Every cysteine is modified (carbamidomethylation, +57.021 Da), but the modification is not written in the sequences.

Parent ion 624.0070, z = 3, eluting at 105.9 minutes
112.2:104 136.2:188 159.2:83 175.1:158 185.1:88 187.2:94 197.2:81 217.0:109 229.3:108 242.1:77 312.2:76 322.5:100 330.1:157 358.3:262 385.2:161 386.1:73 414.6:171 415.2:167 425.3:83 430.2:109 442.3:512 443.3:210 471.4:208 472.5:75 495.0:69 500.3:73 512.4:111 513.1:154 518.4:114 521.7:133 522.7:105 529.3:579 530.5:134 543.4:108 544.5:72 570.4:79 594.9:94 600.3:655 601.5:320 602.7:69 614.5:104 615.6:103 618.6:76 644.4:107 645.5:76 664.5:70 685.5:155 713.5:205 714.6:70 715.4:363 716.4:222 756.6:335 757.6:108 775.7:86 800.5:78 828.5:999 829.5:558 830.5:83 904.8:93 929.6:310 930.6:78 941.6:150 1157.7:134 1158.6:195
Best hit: no confident match
Neutral mass: 1868.999 Da

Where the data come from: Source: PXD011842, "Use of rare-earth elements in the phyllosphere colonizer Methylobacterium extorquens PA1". The sample was obtained from Methylorubrum extorquens PA1. Sample details: strain: PA1; material: bacterial cells. The enzyme used for digestion was trypsin. Spectra were recorded on Orbitrap Fusion using HCD fragmentation. MS2 resolution: low (0.5 m/z tolerance).